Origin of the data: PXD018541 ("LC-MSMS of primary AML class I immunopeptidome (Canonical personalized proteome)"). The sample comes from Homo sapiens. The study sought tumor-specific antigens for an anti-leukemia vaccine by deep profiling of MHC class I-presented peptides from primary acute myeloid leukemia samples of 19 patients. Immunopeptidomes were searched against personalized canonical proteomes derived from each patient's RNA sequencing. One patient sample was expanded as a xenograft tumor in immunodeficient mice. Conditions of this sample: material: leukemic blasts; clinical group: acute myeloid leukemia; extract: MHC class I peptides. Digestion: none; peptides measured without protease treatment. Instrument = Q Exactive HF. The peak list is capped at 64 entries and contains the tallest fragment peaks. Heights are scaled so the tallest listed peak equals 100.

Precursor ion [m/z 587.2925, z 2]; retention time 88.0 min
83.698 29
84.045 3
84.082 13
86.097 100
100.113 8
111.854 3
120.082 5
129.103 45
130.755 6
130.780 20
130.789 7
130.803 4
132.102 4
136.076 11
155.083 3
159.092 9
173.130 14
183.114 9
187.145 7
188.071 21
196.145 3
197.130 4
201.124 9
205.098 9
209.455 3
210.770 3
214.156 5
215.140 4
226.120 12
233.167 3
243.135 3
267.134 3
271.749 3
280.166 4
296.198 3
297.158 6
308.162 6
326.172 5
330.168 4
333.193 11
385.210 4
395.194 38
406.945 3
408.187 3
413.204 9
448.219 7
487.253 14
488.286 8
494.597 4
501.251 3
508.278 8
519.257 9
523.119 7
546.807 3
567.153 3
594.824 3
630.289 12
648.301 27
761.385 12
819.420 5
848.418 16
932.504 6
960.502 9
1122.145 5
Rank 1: [-17.0265]-QTLSLEADKW
Match confidence: 99%
Not ruled out: -
Modifications: cyclisation to pyroglutamate on the N-terminus
Molecular formula: C53H80N12O18
Taxon: Homo sapiens
Measured neutral mass: 1172.570 Da
Stretches of unproven order: Q1-L3
Fragment matches:
mz,ion
205.098,y1
333.193,y2
448.219,y3
519.257,y4
648.301,y5
761.385,y6
848.418,y7
326.172,b3
413.204,b4
501.251,y4-H2O
630.289,y5-H2O
308.162,b3-H2O
395.194,b4-H2O
508.278,b5-H2O
84.045,a1
385.210,a4
173.130,int LS-CO
183.114,int LS-H2O
187.145,int TL-CO
197.130,int TL-H2O
201.124,int LS
215.140,int TL
243.135,int LE
330.168,int SLE
84.082,imm. K-NH3
86.097,imm. L/I
159.092,imm. W